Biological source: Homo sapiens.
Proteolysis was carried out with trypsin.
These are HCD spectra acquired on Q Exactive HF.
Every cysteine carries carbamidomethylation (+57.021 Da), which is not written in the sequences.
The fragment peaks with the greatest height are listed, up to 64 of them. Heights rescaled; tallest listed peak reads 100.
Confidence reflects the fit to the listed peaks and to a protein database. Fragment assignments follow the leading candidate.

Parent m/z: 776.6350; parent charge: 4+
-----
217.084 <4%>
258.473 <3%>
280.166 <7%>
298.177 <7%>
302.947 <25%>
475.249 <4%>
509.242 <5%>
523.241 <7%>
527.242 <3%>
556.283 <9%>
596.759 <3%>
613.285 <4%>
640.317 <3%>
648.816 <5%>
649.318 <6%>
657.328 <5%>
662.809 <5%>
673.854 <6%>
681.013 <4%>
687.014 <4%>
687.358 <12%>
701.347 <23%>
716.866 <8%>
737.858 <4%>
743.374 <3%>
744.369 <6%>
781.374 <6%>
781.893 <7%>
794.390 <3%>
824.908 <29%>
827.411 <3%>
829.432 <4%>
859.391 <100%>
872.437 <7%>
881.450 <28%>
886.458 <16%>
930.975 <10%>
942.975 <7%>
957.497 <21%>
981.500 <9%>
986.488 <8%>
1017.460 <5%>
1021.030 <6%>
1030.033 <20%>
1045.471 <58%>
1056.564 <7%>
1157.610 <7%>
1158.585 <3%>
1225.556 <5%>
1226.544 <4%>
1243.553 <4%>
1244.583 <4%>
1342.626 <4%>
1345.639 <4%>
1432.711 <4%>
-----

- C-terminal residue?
  Valine (V).

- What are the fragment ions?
  y5 475.249; y7 +PE 701.347; y8 +K 829.432; y9 +G 886.458; y10 +A 957.497; y11 +V 1056.564; y12 +T 1157.610; y15 +SST 1432.711; y15 2+ 716.866; y16 2+ +E 781.374; y17 2+ +S 824.908; y18 2+ +L 881.450; y19 2+ +V 930.975; y20 2+ +T 981.500; y21 2+ +P 1030.033; y21 3+ 687.014; b6 556.283; b7 +T 657.328; b8 +S 744.369; b9 +D 859.391; b10 +W 1045.471; b10 2+ 523.241; b12 +PT 1243.553; b13 +V 1342.626; y18-H2O 2+ 872.437; y21-H2O 2+ 1021.030; b7-NH3 640.317; b12-H2O 1225.556; b12-NH3 1226.544; b12-H2O 2+ 613.285; b13-H2O 2+ 662.809; b16-H2O 2+ 827.411; int(PTV-H2O) 280.166; int(PTV) 298.177; int(PEKGN[Deamidated]) 527.242

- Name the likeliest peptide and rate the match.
  RVGAGDTSDWPTVLSESSTTVAGKPEKGN[Deamidated]GV (0.90)

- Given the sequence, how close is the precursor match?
  We calculate m/z 776.6349, so the error is +0.1 ppm.

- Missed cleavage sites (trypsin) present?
  The peptide has 2, after R1 and K27.